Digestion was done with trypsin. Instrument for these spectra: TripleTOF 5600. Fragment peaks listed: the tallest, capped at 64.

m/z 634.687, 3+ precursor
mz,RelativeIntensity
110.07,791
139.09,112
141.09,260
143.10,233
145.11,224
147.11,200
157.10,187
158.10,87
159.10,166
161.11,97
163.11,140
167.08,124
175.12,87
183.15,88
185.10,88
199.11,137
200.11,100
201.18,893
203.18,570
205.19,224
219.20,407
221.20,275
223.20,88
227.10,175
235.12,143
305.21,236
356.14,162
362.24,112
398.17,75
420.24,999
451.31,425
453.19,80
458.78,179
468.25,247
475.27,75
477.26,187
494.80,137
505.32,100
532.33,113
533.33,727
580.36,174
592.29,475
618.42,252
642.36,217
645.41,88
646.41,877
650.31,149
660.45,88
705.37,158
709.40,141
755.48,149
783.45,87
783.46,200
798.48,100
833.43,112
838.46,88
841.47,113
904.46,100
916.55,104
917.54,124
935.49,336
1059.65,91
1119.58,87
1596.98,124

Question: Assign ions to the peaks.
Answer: 451.31 y1; 580.36 y2; 709.40 y3; 838.46 y4; 935.49 y5; 468.25 y5(2+); 1119.58 y7; 420.24 b1; 533.33 b2; 646.41 b3; 783.46 b4; 475.27 b6-18(2+); 505.32 a2; 618.42 a3; 356.14 int PEE; 110.07 imm. H; 305.21 tag ion

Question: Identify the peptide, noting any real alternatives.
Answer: [iTRAQ8plex]-DLLHPSPEEEK[iTRAQ8plex]
P(correct): 99%

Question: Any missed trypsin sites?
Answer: The peptide contains none.

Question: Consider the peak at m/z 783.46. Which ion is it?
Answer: The signal at m/z 783.46 is annotated b4: the first 4 residues (DLLH), charge 1+.

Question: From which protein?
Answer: Small ribosomal subunit protein eS27 (RPS27, P42677), residues 6 to 16.

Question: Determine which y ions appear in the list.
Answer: y1, y2, y3, y4, y5 and y7.